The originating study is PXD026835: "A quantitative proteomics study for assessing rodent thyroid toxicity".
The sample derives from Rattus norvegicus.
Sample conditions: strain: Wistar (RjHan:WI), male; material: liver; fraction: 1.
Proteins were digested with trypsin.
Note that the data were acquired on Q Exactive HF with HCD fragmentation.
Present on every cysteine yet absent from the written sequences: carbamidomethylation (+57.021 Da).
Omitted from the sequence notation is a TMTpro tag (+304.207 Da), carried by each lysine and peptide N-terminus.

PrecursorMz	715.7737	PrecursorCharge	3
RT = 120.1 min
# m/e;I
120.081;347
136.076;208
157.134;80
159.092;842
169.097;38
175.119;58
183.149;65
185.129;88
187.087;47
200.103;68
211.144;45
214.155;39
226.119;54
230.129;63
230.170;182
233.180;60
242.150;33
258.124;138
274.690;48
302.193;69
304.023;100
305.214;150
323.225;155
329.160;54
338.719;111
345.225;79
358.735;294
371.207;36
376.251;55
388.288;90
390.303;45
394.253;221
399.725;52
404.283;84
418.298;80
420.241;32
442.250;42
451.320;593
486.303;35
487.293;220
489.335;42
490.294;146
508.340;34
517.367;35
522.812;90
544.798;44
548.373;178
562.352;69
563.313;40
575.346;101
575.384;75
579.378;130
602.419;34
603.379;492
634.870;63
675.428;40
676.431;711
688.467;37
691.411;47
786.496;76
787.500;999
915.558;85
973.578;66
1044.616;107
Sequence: ANIIAWALAQIPQK
Est. probability: 99%
PTMs: only the fixed ones | Elemental formula: C88[13C]14H167N21[15N]4O24 | Bonds covered: 9 of 13
Annotation: internal IA-28 157.134, Imm-W 159.092, internal IP-28 183.149, internal IA 185.129, internal AQ 200.103, internal IP 211.144, internal QI-28 214.155, internal PQ 226.119, internal AW-28 230.129, internal QI 242.150, internal AW 258.124, whole tag 305.214, internal AWA 329.160, y3^2+ 338.719, internal IAW 371.207, b1 376.251, y1 451.320, b2 490.294, y2-17 562.352, a3 575.384, y2 579.378, b3 603.379, y3 676.431, b5 787.500, b6 973.578, b7 1044.616